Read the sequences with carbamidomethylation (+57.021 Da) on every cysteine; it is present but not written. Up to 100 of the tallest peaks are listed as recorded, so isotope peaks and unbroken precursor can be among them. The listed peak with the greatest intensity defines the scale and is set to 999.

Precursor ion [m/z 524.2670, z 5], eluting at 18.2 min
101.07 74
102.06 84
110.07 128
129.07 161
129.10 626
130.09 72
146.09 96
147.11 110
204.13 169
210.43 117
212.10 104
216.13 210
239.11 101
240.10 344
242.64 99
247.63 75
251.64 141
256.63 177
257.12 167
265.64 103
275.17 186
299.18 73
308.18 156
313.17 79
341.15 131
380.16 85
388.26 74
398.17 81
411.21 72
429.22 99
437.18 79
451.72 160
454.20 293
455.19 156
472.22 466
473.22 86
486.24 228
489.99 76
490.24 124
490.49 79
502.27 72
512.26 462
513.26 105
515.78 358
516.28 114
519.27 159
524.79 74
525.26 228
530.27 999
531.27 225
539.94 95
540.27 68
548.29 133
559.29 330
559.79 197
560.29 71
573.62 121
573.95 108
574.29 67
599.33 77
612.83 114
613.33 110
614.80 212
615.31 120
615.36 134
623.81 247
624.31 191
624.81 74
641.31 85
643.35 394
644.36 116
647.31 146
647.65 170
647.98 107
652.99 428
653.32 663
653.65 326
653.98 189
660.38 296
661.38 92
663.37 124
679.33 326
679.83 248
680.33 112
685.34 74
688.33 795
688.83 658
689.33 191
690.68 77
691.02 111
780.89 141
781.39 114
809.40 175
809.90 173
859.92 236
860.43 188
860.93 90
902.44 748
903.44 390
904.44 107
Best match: [+42.0106]-SWRGRNTTIKEESKPEQCLAGK
Conf.: high, 90%
Mods: acetylation on the N-terminus; Formula: C110H181N35O37S; Calculated monoisotopic mass: 2616.3078 Da; Error: -3.5 ppm; Share of listed intensity explained: 37%; Backbone bonds with an ion: 9 of 21; Protein match: Phosphatidate phosphatase LPIN1 (LPIN1, Q14693); Location: 556-577; Residues whose order the peaks leave open: S1-K10, S13-K14, P15-Q17
Fragment ions:
101.07 imm Q
102.06 a1
129.10 y1-H2O
130.09 y1-NH3
147.11 y1
204.13 y2
275.17 y3
388.26 y4
429.22 internal GRNT
451.72 y8(2+)
473.22 internal QCLA
548.29 y5
559.29 y10(2+)
559.79 y10(2+) 13C
560.29 y10(2+) 13C2
614.80 y11-H2O(2+)
615.31 y11-H2O(2+) 13C
623.81 y11(2+)
624.31 y11(2+) 13C
624.81 y11(2+) 13C2
679.33 y12-H2O(2+)
679.83 y12-H2O(2+) 13C
680.33 y12-H2O(2+) 13C2
688.33 y12(2+)
688.83 y12(2+) 13C
689.33 y12(2+) 13C2
690.68 b17(3+)
691.02 b17(3+) 13C
902.44 y8
903.44 y8 13C
904.44 y8 13C2

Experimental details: Sample from Homo sapiens. Conditions of this sample: strain: U2OS; material: cells; method: Q Exactive HF; fraction: F3. Note that fragmentation was by HCD.